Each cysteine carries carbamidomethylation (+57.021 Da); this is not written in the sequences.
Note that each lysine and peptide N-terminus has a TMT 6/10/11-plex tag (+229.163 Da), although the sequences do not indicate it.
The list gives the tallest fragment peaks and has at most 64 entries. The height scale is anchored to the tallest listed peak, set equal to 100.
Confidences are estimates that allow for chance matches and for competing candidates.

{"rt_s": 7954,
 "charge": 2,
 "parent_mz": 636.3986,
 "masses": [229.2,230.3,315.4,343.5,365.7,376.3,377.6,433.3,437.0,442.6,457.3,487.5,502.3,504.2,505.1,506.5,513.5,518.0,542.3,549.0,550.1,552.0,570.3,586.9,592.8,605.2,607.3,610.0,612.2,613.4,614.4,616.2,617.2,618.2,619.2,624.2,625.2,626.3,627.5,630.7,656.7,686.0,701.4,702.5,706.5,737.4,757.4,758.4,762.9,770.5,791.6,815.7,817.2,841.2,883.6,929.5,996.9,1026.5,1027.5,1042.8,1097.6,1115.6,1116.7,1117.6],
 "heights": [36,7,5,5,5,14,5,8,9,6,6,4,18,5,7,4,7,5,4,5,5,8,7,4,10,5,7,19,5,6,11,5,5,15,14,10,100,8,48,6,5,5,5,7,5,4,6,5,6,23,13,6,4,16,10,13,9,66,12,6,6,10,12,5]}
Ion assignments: 315.4 a1, 457.3 b2, 502.3 y4, 542.3 a3, 570.3 b3, 614.4 y5-NH3, 627.5 precursor-H2O++, 702.5 y6, 770.5 b5, 815.7 y7, 883.6 b6, 929.5 y8, 996.9 b7, 1097.6 b8
Putative IDs:
  LNIAELLTR, probability 99%
Mods: only the fixed ones | Mass error: +1.2 ppm | Intensity explained: 24% | Bond coverage: 7 of 8 | Protein's organism: Paratrimastix pyriformis

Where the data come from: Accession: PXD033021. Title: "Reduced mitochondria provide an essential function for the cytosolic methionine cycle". The sample comes from Paratrimastix pyriformis. Sample conditions: material: cells; tmt channels: differential centrifugation subcellular fractions (LOPIT). Cleaved with trypsin. Instrument = Orbitrap Fusion; fragmentation = CID. Low-resolution MS/MS; allow 0.5 m/z on fragment masses.